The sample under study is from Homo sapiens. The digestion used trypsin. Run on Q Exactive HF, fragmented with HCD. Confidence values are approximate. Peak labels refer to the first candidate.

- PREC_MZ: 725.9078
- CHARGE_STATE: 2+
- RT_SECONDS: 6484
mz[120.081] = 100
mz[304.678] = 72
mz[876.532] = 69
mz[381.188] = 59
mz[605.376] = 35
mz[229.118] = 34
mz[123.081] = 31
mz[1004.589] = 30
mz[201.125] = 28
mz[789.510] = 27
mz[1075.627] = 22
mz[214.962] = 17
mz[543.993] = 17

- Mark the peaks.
  m/z 605.376: y5
m/z 876.532: y8 +SLA
m/z 1004.589: y9 +Q
m/z 1075.627: y10 +A
m/z 229.118: b2 +DL
m/z 201.125: a2
m/z 120.081: imm(F)

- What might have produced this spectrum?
  - DLFAQSLAGLLFR - 99%